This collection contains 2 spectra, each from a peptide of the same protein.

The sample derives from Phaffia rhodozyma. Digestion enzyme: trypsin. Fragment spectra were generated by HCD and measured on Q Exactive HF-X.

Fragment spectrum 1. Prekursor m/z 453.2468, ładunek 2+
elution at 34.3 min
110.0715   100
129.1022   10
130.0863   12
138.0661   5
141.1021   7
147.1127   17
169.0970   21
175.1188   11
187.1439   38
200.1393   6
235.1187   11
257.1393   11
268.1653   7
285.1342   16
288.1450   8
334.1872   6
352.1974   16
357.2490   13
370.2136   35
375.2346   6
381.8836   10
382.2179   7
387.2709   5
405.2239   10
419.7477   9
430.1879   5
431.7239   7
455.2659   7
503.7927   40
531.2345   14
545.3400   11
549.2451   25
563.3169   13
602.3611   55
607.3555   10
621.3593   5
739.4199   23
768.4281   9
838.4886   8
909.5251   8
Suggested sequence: HFYTPIK (confident)
Peak assignments: [(110.0715, "imm H"), (129.1022, "y1-H2O"), (130.0863, "y1-NH3"), (147.1127, "y1"), (257.1393, "a2"), (285.1342, "b2"), (357.2490, "y3"), (430.1879, "b3-H2O"), (531.2345, "b4-H2O"), (549.2451, "b4"), (621.3593, "y5"), (768.4281, "y6")]

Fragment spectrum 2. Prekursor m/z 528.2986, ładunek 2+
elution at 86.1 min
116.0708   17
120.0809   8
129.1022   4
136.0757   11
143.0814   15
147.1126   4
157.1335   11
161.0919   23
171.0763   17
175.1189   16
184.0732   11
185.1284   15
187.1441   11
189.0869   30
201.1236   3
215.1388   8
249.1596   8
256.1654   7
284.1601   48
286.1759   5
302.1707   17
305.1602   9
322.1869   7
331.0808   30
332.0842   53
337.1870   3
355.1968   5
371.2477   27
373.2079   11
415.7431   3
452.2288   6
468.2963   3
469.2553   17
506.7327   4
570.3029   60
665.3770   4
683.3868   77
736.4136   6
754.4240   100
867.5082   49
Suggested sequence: STLALTFFR (confident)
Peak assignments: [(120.0809, "imm F"), (157.1335, "internal LA-CO"), (161.0919, "a2"), (171.0763, "b2-H2O"), (175.1189, "y1"), (185.1284, "internal LA"), (187.1441, "internal TL-CO"), (189.0869, "b2"), (215.1388, "internal TL"), (284.1601, "b3-H2O"), (286.1759, "internal TLA"), (302.1707, "b3"), (305.1602, "y2-NH3"), (322.1869, "y2"), (355.1968, "b4-H2O"), (373.2079, "b4"), (452.2288, "y3-NH3"), (469.2553, "y3"), (570.3029, "y4"), (665.3770, "y5-H2O"), (683.3868, "y5"), (736.4136, "y6-H2O"), (754.4240, "y6"), (867.5082, "y7")]

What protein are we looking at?
Multidrug resistance-associated protein/mitoxantrone resistance protein, ABC superfamily (A0A0F7SW77).